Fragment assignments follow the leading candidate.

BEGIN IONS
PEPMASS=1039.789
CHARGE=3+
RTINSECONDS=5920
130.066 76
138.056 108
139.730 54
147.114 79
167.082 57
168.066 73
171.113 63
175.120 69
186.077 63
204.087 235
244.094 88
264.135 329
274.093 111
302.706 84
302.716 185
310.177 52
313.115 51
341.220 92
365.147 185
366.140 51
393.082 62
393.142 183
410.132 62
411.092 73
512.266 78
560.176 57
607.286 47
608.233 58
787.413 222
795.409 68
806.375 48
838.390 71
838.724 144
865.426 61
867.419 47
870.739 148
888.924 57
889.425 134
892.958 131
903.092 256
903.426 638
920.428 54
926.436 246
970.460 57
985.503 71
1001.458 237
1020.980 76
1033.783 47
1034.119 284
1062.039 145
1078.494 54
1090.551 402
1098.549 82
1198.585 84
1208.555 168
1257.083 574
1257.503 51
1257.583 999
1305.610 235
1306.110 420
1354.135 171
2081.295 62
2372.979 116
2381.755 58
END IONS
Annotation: 147.114 -> y1; 244.094 -> b2; 313.115 -> b3-H3PO4; 393.082 -> b3-H2O; 411.092 -> b3; 888.924 -> y16(2+); 903.092 -> y24(3+); 903.426 -> y24(3+) isotope; 970.460 -> y17(2+); 1020.980 -> y18(2+); 1033.783 -> precursor-H2O(3+); 1034.119 -> precursor-NH3(3+); 1078.494 -> y19(2+); 1208.555 -> y21(2+); 1257.083 -> y22(2+); 1257.583 -> y22(2+) isotope; 1305.610 -> y23(2+); 1306.110 -> y23(2+) isotope; 1354.135 -> y24(2+)
Likeliest peptide: QDS(ph)PPPPYDTYPRPPSMSC(cam)ASPYVEAK
Chance of being right: 90%
Molecular formula: C134H198N33O47PS2
Theoretical neutral mass: 3116.3297 Da
Bond coverage: 10 of 26
Source protein: Connector enhancer of kinase suppressor of ras 2 (CNKSR2, Q8WXI2)
Measured neutral mass: 3116.345 Da

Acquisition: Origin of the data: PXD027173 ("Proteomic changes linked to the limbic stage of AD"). The sample was sourced from Homo sapiens. Sample details: material: brain tissue, perirhinal cortex; clinical group: Alzheimer's disease (Braak stage III-IV); extract: Fe(III)-IMAC phosphopeptide enrichment. Proteins were proteolysed with trypsin. Spectra were acquired by HCD fragmentation; the instrument was Q Exactive HF.